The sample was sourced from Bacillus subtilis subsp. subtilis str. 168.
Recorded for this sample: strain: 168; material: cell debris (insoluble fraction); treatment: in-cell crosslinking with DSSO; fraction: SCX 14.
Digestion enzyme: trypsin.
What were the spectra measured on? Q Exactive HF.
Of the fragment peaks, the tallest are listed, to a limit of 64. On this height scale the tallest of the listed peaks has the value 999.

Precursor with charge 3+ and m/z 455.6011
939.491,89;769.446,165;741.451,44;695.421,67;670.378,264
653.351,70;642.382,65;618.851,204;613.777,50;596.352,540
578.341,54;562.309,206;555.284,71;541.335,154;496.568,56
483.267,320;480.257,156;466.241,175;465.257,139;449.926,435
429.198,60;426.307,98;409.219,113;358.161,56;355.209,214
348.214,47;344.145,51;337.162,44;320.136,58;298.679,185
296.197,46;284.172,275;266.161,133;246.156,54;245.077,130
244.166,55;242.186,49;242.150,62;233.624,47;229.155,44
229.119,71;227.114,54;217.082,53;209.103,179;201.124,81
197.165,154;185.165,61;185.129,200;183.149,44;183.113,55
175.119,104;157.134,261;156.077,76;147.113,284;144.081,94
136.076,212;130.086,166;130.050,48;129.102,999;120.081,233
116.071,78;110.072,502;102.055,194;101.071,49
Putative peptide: KIAIDEVIQAHK, probability 99%
Modified residues: none; Theoretical neutral mass: 1363.7823 Da; Explained intensity: 80%; Backbone bonds with an ion: 10 of 11; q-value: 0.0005; Species: Bacillus subtilis; Order taken from the database: A3-I4
Identified fragments: 101.071 imm(Q), 102.055 imm(E), 110.072 imm(H), 129.102 y1-H2O+, 130.086 y1-NH3+, 147.113 y1+, 157.134 int IA-CO, 185.129 int IA, 201.124 int ID-CO, 209.103 int AH, 217.082 int DE-CO, 229.119 int ID, 233.624 y4-NH3++, 242.150 int IQ, 242.186 b2+, 245.077 int DE, 266.161 y2-H2O+, 284.172 y2+, 296.197 b3-NH3+, 298.679 y5++, 337.162 int QAH, 344.145 int DEV, 348.214 y6++, 355.209 y3+, 358.161 int IDE, 426.307 b4+, 429.198 int AIDE, 449.926 precursor-NH3+++, 465.257 y4-H2O+, 466.241 y4-NH3+, 483.267 y4+, 541.335 b5+, 562.309 y10++, 596.352 y5+, 618.851 y11++, 642.382 a6+, 653.351 b6-NH3+, 670.378 b6+, 695.421 y6+, 741.451 a7+, 769.446 b7+, 939.491 y8+